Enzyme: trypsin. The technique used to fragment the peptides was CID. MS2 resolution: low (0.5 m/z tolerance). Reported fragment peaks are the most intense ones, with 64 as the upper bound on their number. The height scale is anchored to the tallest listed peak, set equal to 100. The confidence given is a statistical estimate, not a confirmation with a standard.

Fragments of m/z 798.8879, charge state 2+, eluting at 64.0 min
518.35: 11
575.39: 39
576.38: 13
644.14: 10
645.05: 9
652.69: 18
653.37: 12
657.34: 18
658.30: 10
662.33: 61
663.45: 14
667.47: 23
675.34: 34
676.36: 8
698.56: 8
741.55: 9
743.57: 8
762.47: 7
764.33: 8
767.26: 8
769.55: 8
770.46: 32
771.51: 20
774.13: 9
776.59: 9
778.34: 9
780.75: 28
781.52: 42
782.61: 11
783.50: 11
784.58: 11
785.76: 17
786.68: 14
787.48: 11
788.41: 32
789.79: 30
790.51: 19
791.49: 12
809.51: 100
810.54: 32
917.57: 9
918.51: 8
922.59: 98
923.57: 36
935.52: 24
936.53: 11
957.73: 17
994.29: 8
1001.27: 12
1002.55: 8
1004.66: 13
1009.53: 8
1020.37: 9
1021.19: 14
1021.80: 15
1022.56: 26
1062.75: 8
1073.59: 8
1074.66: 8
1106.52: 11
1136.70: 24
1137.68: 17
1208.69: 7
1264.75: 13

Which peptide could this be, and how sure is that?
GGSMQDVIFSGTELR
P(correct): 0.99

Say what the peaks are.
m/z 518.35: y4
m/z 575.39: y5 +G
m/z 662.33: y6 +S
m/z 809.51: y7 +F
m/z 922.59: y8 +I
m/z 1021.80: y9 +V
m/z 1136.70: y10 +D
m/z 1264.75: y11 +Q
m/z 698.56: y12(2+) +M
m/z 675.34: b7
m/z 788.41: b8 +I
m/z 935.52: b9 +F
m/z 1022.56: b10 +S
m/z 657.34: b7-H2O
m/z 917.57: b9-H2O
m/z 770.46: y14(2+) or b8-H2O
m/z 663.45: y6 iso1
m/z 676.36: b7 iso1
m/z 810.54: y7 iso1
m/z 923.57: y8 iso1
m/z 936.53: b9 iso1
m/z 1137.68: y10 iso1